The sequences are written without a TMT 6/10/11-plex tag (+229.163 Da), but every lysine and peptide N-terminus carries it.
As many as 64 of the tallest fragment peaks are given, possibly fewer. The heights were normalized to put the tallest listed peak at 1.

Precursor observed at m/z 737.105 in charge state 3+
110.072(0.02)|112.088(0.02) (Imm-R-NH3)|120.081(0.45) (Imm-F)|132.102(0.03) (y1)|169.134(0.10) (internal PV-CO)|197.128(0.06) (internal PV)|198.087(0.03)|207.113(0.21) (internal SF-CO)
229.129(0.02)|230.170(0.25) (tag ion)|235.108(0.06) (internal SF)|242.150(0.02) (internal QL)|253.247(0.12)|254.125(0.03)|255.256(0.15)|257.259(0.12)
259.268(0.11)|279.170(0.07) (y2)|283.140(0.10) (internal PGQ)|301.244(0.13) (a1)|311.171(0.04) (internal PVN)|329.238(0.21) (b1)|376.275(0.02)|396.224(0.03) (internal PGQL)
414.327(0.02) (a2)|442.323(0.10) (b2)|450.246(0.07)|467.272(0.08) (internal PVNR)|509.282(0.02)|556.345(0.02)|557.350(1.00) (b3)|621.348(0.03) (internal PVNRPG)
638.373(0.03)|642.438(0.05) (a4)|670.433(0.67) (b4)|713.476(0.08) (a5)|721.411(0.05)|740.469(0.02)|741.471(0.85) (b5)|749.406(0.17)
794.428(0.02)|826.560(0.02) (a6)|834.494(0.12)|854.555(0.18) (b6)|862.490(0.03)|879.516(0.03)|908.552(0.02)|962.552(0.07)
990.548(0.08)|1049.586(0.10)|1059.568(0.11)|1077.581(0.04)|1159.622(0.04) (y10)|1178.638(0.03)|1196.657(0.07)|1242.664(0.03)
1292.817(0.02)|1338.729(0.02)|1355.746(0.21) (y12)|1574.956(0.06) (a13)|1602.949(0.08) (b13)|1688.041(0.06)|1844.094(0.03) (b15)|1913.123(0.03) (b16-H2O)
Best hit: VLDLAIPVNRPGQLQSFL (uncertain, 50%) / VLDLAIPVNRPGQIQSFL (uncertain, 50%)
Leucine and isoleucine cannot be told apart here.
Measured neutral mass: 2208.293 Da

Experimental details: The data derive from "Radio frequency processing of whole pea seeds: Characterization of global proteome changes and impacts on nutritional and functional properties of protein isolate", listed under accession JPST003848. The biological source of the sample is Lathyrus oleraceus subsp. oleraceus. Sample conditions: material: seed protein isolate. Proteolytic enzyme: trypsin. The peptides were measured on Q Exactive.